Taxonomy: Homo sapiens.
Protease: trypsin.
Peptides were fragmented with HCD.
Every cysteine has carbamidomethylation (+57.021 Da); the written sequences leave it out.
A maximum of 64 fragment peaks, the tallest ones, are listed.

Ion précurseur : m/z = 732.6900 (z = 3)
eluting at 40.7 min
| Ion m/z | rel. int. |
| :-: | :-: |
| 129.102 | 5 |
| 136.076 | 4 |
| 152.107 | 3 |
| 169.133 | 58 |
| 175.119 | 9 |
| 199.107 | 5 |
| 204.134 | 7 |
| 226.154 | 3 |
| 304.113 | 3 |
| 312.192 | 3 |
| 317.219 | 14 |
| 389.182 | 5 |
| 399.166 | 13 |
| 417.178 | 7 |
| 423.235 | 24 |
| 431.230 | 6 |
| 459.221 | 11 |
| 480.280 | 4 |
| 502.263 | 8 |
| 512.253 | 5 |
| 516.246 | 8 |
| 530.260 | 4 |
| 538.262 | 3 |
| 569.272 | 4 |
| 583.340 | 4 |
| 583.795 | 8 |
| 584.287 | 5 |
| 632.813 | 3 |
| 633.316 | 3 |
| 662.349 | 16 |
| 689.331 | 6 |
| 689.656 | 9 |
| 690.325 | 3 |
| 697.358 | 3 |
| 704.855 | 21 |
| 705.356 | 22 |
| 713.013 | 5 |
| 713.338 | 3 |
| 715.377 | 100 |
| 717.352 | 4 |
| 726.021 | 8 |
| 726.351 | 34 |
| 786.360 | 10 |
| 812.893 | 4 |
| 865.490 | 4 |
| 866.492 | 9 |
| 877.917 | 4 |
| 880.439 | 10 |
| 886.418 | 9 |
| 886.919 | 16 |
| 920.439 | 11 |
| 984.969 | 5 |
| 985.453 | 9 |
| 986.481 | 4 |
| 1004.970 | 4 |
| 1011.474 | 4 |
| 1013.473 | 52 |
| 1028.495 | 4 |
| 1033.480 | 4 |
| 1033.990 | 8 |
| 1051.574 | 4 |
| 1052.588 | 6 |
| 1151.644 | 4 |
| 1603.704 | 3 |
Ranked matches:
1. (ac)-KGESQTDIEITREEDFTR, 98%
Modifications: acetylation on the N-terminus
Formula: C91H146N26O37
Theoretical neutral mass: 2195.0342 Da
Matched intensity: 25%
Cleavages seen: 9 of 17
Precursor neutral mass: 2195.048 Da
Stretches of unproven order: S4-Q5, T6-D7, I8-E9, I10-E14, F16-T17
Labelled peaks: 175.119 y1, 423.235 y3, 538.262 y4, 583.795 y9++, 704.855 y11++, 705.356 y11++ 13C, 812.893 y13++, 920.439 y15++, 984.969 y16++, 1011.474 b17++, 1013.473 y17++